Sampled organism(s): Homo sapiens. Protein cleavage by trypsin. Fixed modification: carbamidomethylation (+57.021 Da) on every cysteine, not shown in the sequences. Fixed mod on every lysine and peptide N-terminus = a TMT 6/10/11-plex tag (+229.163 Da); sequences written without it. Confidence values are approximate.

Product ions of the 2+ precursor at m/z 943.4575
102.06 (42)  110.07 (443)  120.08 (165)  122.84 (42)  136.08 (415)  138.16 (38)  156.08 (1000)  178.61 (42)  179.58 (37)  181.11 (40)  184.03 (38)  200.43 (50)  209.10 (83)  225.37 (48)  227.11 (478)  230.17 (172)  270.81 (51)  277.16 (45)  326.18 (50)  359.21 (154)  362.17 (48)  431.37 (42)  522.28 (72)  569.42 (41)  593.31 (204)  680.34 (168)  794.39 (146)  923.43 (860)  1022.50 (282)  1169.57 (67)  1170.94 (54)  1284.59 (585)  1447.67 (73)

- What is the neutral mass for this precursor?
  Evaluating 2 × (m/z − 1.00728) gives 1884.900 Da.

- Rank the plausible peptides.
  EYASGGEVFDYLVAH (prob. 0.99)

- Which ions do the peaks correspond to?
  {"156.08": "y1+", "227.11": "y2+", "326.18": "y3+", "359.21": "b1+", "522.28": "b2+", "593.31": "b3+", "680.34": "b4+", "794.39": "b6+", "923.43": "b7+", "1022.50": "b8+", "1169.57": "b9+", "1284.59": "b10+", "1447.67": "b11+", "209.10": "y2-H2O+", "277.16": "int. YL", "362.17": "int. VFD", "102.06": "immonium E", "110.07": "immonium H", "120.08": "immonium F", "136.08": "immonium Y", "230.17": "intact tag"}